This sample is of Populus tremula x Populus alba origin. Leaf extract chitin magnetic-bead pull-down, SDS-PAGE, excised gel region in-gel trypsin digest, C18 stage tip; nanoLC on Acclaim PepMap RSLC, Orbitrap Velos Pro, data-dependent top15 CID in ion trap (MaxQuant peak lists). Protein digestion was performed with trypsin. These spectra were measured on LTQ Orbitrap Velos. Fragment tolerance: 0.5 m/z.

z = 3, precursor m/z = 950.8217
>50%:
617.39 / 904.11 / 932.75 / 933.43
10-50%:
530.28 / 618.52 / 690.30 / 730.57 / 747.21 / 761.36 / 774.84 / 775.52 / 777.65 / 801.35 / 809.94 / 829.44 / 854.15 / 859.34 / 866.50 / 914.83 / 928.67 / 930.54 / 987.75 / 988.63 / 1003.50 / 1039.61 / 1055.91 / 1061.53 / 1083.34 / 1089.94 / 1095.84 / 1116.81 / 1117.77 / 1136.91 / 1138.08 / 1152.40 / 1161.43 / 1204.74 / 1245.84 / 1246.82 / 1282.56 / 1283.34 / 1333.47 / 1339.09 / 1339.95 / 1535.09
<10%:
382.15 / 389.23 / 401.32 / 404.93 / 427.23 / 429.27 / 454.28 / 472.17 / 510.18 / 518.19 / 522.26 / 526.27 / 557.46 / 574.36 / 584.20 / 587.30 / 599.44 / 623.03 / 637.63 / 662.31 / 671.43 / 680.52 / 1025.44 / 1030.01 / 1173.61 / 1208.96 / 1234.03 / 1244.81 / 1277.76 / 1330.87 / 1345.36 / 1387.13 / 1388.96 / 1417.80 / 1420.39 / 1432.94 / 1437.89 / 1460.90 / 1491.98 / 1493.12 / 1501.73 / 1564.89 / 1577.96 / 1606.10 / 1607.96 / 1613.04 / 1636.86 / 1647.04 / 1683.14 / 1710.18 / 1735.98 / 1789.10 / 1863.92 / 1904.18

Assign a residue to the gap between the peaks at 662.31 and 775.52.
The gap equals 113.21 and corresponds to leucine or isoleucine (L/I), which has a residue mass of 113.08.

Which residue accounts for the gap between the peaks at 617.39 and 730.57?
The distance between the peaks is 113.18, which fits the residue mass of leucine or isoleucine (L/I), 113.08.

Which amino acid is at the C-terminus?
R = arginine.

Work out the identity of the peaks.
401.32 y3
530.28 y4
617.39 y5
730.57 y6
801.35 y7
987.75 y8
1116.81 y9
1003.50 y19^2
1208.96 y23^2
662.31 b6
775.52 b7
1061.53 b11
1277.76 b13
1863.92 b19
932.75 b19^2
1025.44 b20^2
1117.77 b22^2
1161.43 b23^2
1282.56 b25^2
1339.09 b26^2
829.44 b8-NH3
1173.61 b12-NH3
859.34 b18-H2O^2
618.52 y5+i
988.63 y8+i

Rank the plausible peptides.
AFSQDLIAGGTESSAVTVEWAISEILR
ID confidence: 99%

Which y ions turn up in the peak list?
y3, y4, y5, y6, y7, y8, y9, y19 and y23.

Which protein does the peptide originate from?
Uncharacterized protein (POPTR_001G167900, B9N7D9, Populus trichocarpa), residues 299 to 325.